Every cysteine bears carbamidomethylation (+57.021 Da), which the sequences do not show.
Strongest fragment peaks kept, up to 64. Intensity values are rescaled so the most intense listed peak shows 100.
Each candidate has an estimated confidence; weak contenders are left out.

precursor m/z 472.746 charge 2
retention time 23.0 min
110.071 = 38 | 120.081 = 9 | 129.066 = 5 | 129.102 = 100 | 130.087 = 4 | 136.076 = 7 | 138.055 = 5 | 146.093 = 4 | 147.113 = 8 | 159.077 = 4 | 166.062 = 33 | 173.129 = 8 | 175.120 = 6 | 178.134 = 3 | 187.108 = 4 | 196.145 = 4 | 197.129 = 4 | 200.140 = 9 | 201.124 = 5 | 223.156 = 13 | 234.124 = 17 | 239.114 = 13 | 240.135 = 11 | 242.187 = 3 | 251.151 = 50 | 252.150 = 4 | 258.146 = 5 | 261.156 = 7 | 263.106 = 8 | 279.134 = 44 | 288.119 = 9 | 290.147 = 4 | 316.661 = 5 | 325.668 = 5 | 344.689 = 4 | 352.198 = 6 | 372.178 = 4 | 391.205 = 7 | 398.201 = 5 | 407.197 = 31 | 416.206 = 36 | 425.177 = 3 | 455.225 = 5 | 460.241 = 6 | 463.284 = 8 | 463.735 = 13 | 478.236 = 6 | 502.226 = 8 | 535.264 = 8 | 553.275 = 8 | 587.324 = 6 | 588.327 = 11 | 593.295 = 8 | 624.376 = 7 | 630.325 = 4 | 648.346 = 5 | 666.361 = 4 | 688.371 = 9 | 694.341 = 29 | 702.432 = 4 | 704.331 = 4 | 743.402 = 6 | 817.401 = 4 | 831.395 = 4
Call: IHTGEKPY
Reliability: 0.85
Also possible: something unlisted, 0.15
Monoisotopic mass: 943.4763 Da
Intensity explained: 45%
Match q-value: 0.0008
Precursor neutral mass: 943.477 Da
Interpreted peaks: Imm-H at 110.071 | Imm-Y at 136.076 | internal-TG at 159.077 | a2 at 223.156 | internal-HT at 239.114 | internal-EK-H2O at 240.135 | b2 at 251.151 | internal-EK at 258.146 | y2 at 279.134 | internal-TGE at 288.119 | b3 at 352.198 | y7-H2O²⁺ at 407.197 | y7²⁺ at 416.206 | internal-HTGE at 425.177 | y5 at 593.295 | b6-H2O at 648.346 | b6 at 666.361 | y6 at 694.341 | y7 at 831.395

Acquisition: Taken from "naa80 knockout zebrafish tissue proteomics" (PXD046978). Origin (species): Danio rerio. The peptides come from proteins digested with trypsin. Run on Orbitrap Exploris 480, fragmented with HCD.